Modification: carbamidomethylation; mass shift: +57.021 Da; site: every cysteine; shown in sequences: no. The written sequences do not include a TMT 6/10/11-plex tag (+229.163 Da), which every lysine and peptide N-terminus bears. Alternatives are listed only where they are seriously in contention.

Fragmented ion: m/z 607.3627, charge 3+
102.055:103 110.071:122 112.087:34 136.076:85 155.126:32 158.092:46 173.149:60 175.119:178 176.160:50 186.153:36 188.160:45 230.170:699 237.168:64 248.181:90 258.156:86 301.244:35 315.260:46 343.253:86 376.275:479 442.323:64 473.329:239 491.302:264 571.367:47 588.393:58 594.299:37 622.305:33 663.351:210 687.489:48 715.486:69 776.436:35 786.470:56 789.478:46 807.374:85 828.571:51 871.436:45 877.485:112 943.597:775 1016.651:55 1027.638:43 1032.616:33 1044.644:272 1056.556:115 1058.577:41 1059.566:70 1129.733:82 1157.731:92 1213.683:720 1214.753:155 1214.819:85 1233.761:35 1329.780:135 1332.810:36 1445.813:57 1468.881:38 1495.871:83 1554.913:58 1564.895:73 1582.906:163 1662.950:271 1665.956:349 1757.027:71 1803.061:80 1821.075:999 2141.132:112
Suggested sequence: KQLDTLGN(deam)DK
Probability correct: 99%
Molecular formula: C71[13C]12H141N16[15N]3O25 | Theoretical neutral mass: 1819.0660 Da | Precursor error: +0.2 ppm | Intensity explained: 39% | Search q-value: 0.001 | Protein: Keratin, type II cytoskeletal 4 (KRT4, P19013) | Observed mass: 1819.066 Da | Residues the ladder does not order: K1-Q2
Identified fragments:
- 943.597: b4
- 230.170: cleaved tag
- 376.275: y1
- 1044.644: b5
- 491.302: y2
- 663.351: y4
- 1214.753: b7
- 1329.780: b8
- 877.485: y6
- 1157.731: b6
- 1129.733: a6
- 715.486: b2
- 1016.651: a5
- 828.571: b3
- 687.489: a2
- 776.436: y5

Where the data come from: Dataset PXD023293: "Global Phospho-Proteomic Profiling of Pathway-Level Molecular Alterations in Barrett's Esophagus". Sample source (organism): Homo sapiens. Sample conditions: material: esophageal biopsy; multiplexed: Barrett's esophagus, paired adjacent normal and non-Barrett's control biopsies. The enzyme used for digestion was trypsin. MS used: Q Exactive HF-X. The software merged each recognised isotope cluster into one peak at charge 1.